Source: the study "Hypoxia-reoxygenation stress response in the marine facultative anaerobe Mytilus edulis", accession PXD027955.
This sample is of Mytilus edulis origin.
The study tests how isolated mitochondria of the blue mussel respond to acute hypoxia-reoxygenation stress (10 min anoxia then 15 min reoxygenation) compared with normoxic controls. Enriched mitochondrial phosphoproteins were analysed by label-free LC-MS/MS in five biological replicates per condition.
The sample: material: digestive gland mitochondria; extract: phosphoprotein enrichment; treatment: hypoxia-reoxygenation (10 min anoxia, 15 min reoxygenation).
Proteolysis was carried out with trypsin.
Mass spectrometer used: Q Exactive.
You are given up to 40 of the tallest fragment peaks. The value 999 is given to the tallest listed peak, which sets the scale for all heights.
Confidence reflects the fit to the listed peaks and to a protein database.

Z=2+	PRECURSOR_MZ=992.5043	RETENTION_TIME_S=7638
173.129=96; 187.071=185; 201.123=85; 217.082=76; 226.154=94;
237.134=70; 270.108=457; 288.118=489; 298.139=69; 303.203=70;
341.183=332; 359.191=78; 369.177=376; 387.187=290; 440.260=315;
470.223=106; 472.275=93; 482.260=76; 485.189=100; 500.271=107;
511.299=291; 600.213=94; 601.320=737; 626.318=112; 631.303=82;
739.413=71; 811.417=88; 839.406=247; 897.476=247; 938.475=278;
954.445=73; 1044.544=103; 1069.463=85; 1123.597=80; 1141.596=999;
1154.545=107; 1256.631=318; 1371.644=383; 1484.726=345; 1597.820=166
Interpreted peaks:
  173.13 internal-TV-CO
  187.07 b(2)
  201.12 internal-TV
  217.08 internal-DT
  237.13 internal-HV
  270.11 b(3)-H2O
  288.12 b(3)
  303.20 y(3)
  359.19 a(4)
  369.18 b(4)-H2O
  387.19 b(4)
  440.26 y(4)
  472.28 a(5)
  482.26 b(5)-H2O
  500.27 b(5)
  511.30 y(5)
  626.32 y(6)
  631.30 internal-PFSALD
  739.41 y(7)
  897.48 y(9)
  1044.54 y(10)
  1123.60 y(11)-H2O
  1141.60 y(11)
  1256.63 y(12)
  1371.64 y(13)
  1484.73 y(14)
  1597.82 y(15)
Top candidate: ADTVLLDDPFSALDAHVGK - firm, 99%
Chemical formula: C88H138N22O30 | Mass error: -0.4 ppm | Bonds covered: 14 of 18 | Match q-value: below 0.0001 | Neutral mass: 1982.994 Da | Order taken from the database: A1-D2, S11-A12, V17-K19